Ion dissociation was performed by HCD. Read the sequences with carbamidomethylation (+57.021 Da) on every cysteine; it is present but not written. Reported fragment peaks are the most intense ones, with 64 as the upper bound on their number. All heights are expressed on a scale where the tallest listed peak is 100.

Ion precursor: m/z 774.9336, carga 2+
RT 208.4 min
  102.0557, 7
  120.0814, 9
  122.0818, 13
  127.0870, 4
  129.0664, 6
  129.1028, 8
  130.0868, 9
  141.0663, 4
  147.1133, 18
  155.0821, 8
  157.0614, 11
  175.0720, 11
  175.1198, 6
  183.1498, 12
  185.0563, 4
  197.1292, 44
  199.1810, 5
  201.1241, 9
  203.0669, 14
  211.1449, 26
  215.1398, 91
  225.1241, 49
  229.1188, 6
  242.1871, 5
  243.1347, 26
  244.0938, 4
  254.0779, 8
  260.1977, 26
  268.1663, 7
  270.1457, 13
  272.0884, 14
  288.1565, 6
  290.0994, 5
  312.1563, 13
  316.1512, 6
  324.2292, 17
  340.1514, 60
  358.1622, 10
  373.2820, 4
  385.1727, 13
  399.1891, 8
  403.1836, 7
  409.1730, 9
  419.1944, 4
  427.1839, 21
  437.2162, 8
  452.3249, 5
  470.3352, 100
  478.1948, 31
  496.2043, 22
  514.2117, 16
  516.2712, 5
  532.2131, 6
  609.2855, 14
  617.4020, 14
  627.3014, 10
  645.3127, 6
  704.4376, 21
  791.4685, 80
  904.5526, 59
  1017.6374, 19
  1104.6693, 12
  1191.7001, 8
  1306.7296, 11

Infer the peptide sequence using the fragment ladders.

The precursor m/z of 774.9336 at charge 2+ translates to a neutral mass of 1547.853 Da.

From a start of water plus a proton (19.018), the y ions read from the C-terminal end:
y1 147.1133: +128.0955 = K
y2 260.1977: +113.0844 = L/I
y3 373.2820: +113.0843 = L/I
y4 470.3352: +97.0532 = P
y5 617.4020: +147.0668 = F
y6 704.4376: +87.0356 = S
y7 791.4685: +87.0309 = S
y8 904.5526: +113.0841 = L/I
y9 1017.6374: +113.0848 = L/I
y10 1104.6693: +87.0319 = S
y11 1191.7001: +87.0308 = S
y12 1306.7296: +115.0295 = D
From the last y ion to the intact peptide (MH+): 242.13 = maybe E + L/I, or K + N; order not shown

b series read N-terminus first; origin at a proton (1.007):
b2 243.1347: +242.1274 = maybe E + L/I, or K + N; order not shown
b3 358.1622: +115.0275 = D
b ion 645.3127: +287.1505 = maybe M + R; order not shown

What the steps support is (242.1274 Da)DSSLLSSFPLLK; they leave the rest open. I and L are not distinguished.

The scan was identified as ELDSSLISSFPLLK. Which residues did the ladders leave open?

242.1274 Da is EL, whose residues add up to 242.127.
Calculated mass 1547.845 Da; observed 1547.853 Da.

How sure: 0.99
Interpreted peaks: 470.3352 = y4 | 215.1398 = a2 | 791.4685 = y7 | 340.1514 = b3-H2O | 904.5526 = y8 | 225.1241 = b2-H2O | 260.1977 = y2 | 243.1347 = b2 | 211.1449 = PL internal | 427.1839 = b4-H2O | 704.4376 = y6 | 1017.6374 = y9 | 147.1133 = y1 | 324.2292 = PLL internal | 514.2117 = b5-H2O | 272.0884 = DSS-H2O internal | 617.4020 = y5 | 203.0669 = DS internal | 270.1457 = SSL-H2O internal | 1104.6693 = y10 | 183.1498 = PL-CO internal | 175.0720 = SS internal | 157.0614 = SS-H2O internal | 1306.7296 = y12 | 358.1622 = b3 | 627.3014 = b6-H2O | 120.0814 = imm(F) | 130.0868 = y1-NH3 | 201.1241 = SL internal | 1191.7001 = y11 | 129.1028 = y1-H2O | 102.0557 = a1 | 403.1836 = LDSS internal | 645.3127 = b6 | 288.1565 = SSL internal | 229.1188 = LD internal | 316.1512 = LDS internal | 290.0994 = DSS internal | 452.3249 = y4-H2O | 242.1871 = y2-H2O | 373.2820 = y3 | 419.1944 = SSFP internal | 185.0563 = DS-H2O internal